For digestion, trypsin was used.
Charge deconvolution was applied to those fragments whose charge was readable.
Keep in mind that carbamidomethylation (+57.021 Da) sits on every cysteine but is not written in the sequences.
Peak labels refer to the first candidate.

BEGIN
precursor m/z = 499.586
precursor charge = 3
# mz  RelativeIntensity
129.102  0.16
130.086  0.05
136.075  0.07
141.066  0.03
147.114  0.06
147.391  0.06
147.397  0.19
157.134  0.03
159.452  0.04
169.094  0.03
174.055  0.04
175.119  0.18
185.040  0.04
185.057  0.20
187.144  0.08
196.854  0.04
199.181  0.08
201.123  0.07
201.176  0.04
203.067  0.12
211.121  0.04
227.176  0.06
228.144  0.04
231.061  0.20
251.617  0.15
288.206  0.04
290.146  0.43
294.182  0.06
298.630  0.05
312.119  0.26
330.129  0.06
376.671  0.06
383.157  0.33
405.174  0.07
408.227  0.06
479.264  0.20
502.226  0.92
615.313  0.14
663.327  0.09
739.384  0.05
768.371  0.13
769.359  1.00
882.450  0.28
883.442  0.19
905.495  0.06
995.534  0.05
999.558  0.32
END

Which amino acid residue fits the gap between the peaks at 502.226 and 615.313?
The match is leucine or isoleucine (L/I): gap 113.087, residue mass 113.084.

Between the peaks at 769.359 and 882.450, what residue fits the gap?
The gap equals 113.091 and corresponds to leucine or isoleucine (L/I), which has a residue mass of 113.084.

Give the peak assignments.
175.119,y1
199.181,internal LL-CO
203.067,internal DD-CO
211.121,b2-NH3
227.176,internal LL
228.144,b2
231.061,internal DD
251.617,y4++
290.146,y2
376.671,b7-NH3++
405.174,y3
502.226,y4
615.313,y5
769.359,b7
882.450,b8
995.534,b9

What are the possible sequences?
ARPNTNDLLPDDR (near certain, 99%)

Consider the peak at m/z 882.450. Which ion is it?
That's b8 at m/z 882.450, in other words the first 8 residues (ARPNTNDL), charge 1+.

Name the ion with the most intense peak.
m/z 769.359 = b7; the first 7 residues (ARPNTND), charge 1+.

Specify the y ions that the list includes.
y1, y2, y3, y4 and y5.

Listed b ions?
b2, b7, b8 and b9.